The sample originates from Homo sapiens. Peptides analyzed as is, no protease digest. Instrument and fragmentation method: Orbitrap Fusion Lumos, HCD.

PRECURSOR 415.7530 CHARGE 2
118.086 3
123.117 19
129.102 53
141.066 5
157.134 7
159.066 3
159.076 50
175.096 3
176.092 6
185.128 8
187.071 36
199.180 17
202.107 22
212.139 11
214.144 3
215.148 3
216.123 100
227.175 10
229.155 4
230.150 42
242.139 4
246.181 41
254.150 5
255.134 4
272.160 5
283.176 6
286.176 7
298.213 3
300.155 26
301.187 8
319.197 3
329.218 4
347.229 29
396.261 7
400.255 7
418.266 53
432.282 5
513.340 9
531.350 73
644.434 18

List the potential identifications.
DAILATKV, near certain, 99%

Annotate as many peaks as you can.
118.086: y1 | 157.134: internal AI-CO | 159.076: a2 | 185.128: internal AI | 187.071: b2 | 199.180: internal IL-CO | 212.139: internal TK-H2O | 227.175: internal IL | 229.155: y2-NH3 | 230.150: internal TK | 246.181: y2 | 272.160: a3 | 283.176: internal ATK-H2O | 286.176: internal LAT | 298.213: internal AIL | 300.155: b3 | 301.187: internal ATK | 329.218: y3-H2O | 347.229: y3 | 400.255: y4-H2O | 418.266: y4 | 513.340: y5-H2O | 531.350: y5 | 644.434: y6

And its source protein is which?
Probable bifunctional dTTP/UTP pyrophosphatase/methyltransferase protein (ASMTL, O95671), residues 612 to 619.

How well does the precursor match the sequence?
The m/z calculates to 415.7527, so the error is +0.6 ppm.